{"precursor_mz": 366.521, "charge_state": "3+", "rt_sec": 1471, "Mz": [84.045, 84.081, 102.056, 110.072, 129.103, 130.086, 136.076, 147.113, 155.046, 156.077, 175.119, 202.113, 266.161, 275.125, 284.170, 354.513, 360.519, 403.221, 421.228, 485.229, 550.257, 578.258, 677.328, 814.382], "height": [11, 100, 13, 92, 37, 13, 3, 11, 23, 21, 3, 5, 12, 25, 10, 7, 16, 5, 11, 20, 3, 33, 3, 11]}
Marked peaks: immonium E-H2O (84.045); immonium K-NH3 (84.081); a1 (102.056); immonium H (110.072); y1-H2O (129.103); y1-NH3 (130.086); immonium Y (136.076); y1 (147.113); y2-H2O (266.161); int. HH (275.125); y2 (284.170); p-H2O+++ (360.519); y3-H2O (403.221); y3 (421.228); a4 (550.257); b4 (578.258); b5 (677.328); b6 (814.382)
Best hit: ERYEVHHK (0.99)
PTMs: none; Theoretical neutral mass: 1096.5414 Da; Intensity explained: 84%; Backbone bonds with an ion: 4 of 7; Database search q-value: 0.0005; Residues the ladder does not order: E1-E4

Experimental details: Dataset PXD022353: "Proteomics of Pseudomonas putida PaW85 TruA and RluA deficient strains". Sampled organism(s): Pseudomonas putida KT2440. The sample: strain: PaW85 (KT2440 isogenic); material: whole cells; genotype: rluA deletion; medium: M9 glucose + casamino acids; time: mid-log phase. Protease for the digest: trypsin. Note that the instrument was LTQ Orbitrap XL.